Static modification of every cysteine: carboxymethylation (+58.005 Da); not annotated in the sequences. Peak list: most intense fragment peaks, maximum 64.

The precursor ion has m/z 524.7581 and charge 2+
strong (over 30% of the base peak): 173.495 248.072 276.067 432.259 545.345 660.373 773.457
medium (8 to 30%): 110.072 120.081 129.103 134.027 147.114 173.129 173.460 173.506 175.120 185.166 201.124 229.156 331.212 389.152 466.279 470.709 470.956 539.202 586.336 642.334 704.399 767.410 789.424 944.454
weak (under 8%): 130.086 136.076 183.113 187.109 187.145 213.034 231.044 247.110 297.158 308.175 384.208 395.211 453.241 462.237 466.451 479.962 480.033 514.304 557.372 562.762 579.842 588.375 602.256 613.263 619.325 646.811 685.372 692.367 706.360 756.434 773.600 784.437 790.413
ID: NCIDITGVR, probability 99%
Modifications: only the fixed ones; Monoisotopic mass: 1047.5019 Da; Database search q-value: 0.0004; Observed mass: 1047.502 Da
Annotated peaks: 175.120: y1 | 331.212: y3 | 432.259: y4 | 545.345: y5 | 660.373: y6 | 773.457: y7 | 276.067: b2 | 389.152: b3 | 756.434: y7-NH3 | 248.072: a2

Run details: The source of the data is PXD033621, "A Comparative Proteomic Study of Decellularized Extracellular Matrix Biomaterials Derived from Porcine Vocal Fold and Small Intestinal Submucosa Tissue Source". Source species: Sus scrofa. Experimental condition: material: vocal fold; treatment: decellularized. Protein digestion was performed with trypsin. The instrument in this experiment was Orbitrap Fusion.